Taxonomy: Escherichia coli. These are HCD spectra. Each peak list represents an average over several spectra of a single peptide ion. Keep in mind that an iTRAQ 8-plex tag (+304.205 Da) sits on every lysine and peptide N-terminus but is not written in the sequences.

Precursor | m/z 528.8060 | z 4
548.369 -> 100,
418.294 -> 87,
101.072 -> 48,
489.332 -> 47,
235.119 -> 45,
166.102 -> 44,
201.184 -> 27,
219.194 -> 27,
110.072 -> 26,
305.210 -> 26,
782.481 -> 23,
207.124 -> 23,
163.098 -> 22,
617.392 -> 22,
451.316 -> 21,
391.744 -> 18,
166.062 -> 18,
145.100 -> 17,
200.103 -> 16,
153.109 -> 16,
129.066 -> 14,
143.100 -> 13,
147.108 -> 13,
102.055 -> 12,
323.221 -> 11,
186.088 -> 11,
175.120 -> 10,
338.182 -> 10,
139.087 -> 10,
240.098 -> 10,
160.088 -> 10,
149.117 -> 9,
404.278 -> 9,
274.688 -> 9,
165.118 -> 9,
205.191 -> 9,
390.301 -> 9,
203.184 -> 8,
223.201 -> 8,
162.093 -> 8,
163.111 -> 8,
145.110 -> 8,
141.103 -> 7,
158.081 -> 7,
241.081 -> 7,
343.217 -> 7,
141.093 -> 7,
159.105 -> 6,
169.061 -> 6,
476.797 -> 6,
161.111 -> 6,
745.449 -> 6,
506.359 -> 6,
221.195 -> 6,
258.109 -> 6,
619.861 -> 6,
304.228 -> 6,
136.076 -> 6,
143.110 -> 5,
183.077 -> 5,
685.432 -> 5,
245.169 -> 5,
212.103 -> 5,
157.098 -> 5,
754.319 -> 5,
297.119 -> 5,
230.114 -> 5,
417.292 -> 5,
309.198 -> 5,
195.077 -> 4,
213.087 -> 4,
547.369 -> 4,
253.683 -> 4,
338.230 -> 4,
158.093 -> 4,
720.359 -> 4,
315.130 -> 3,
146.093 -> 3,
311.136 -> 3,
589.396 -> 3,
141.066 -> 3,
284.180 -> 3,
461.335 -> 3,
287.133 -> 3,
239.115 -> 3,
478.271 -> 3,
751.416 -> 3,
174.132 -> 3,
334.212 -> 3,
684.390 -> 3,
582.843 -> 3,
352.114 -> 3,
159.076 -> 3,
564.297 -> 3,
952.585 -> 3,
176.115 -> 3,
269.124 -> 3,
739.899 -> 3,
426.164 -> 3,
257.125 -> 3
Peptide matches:
* LAQQEGQTGLPHPK	0.99
Modifications: only the fixed ones
Elemental formula: C79[13C]14H154N26[15N]2O27
Monoisotopic mass: 2111.1949 Da
From protein: Bifunctional protein PutA (putA, P09546)
Labelled peaks: imm Q = 101.07 | imm E = 102.06 | imm H = 110.07 | internal-GQT-H2O = 269.12 | y2++ = 274.69 | internal-GQT = 287.13 | internal-QEG-H2O = 297.12 | tag ion = 305.21 | internal-QEG = 315.13 | y3++ = 343.22 | a1+ = 390.30 | y4++ = 391.74 | b1+ = 418.29 | y1+ = 451.32 | a2+ = 461.34 | y6++ = 476.80 | b2+ = 489.33 | y2+ = 548.37 | a3+ = 589.40 | b3+ = 617.39 | y9++ = 619.86 | y3+ = 685.43 | y11-NH3++ = 739.90 | b4+ = 745.45 | y4+ = 782.48 | y6+ = 952.59